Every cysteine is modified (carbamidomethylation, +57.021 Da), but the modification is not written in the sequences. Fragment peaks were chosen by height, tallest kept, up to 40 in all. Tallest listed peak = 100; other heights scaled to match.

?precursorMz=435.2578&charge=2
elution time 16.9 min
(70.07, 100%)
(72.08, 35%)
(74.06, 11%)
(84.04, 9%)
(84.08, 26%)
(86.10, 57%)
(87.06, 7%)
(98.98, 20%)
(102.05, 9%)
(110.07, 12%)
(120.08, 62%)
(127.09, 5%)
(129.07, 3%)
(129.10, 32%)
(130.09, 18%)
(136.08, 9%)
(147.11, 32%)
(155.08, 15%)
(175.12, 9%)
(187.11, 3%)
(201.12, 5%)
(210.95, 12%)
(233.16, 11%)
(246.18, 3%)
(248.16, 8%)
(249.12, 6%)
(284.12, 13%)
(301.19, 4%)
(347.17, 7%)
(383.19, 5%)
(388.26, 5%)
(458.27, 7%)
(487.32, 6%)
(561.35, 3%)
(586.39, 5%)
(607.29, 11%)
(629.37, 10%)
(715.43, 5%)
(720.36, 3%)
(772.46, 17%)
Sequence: PGEVVAAVK (0.99)
Intensity explained: 55%
Bond coverage: 7 of 8
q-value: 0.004
Order not shown by the fragments: none
Interpreted peaks:
immonium P	70.07
immonium V	72.08
y1	147.11
y1-H2O	129.10
immonium K-NH3	84.08
y1-NH3	130.09
y8	772.46
b2	155.08
b3	284.12
immonium E-H2O	84.04
immonium E	102.05
y5	487.32
b4	383.19
y6	586.39
y4	388.26
y7	715.43
a2	127.09
y2	246.18

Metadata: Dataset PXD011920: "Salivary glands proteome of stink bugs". Comparative proteomics of salivary glands from two phytophagous stink bugs, the invasive brown marmorated stink bug and the native southern green stink bug, to characterise salivary proteins potentially involved in plant-insect interactions. Salivary glands were dissected from mature females of each species and analysed by LC-MS/MS. The sample: material: salivary glands (mature females); extract: soluble protein, trypsin digest. Protease: trypsin. Tandem mass spectra were obtained on Q Exactive Plus.